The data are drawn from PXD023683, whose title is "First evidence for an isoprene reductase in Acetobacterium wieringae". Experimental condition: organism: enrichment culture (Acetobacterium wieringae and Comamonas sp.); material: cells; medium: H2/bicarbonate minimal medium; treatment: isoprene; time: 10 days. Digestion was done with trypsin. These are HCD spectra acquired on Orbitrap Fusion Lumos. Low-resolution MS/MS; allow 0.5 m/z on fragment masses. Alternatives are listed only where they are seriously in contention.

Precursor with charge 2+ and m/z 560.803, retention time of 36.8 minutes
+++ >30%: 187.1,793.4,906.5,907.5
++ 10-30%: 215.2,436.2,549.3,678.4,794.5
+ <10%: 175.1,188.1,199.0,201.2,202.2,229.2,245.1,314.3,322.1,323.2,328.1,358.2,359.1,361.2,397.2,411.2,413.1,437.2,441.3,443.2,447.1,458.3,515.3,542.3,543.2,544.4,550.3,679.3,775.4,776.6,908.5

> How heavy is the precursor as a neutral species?
1119.591 Da, calculated as (m/z − 1.00728) × 2.

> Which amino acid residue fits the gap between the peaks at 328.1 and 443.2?
Peak-to-peak difference 115.1; matches aspartate (D), residue mass 115.0.

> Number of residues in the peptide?
Peptide length = 10 residues.

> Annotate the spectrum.
175.1,y1 +R
322.1,y2 +F
436.2,y4 +GG
549.3,y5 +I
678.4,y6 +E
793.4,y7 +D
397.2,y7(2+)
906.5,y8 +I
215.2,b2 +TI
328.1,b3 +I
443.2,b4 +D
361.2,y3-H2O
775.4,y7-H2O
187.1,a2
437.2,y4 iso1
550.3,y5 iso1
679.3,y6 iso1
794.5,y7 iso1
907.5,y8 iso1

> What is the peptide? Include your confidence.
TIIDEIGGFR
Est. probability: 0.99

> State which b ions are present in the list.
b2, b3 and b4.

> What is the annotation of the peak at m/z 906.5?
The ion y8 gives the peak at m/z 906.5; it corresponds to the last 8 residues (IDEIGGFR), charge 1+.

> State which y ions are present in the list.
y1, y2, y4, y5, y6, y7 and y8.

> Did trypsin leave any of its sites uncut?
No missed cleavages.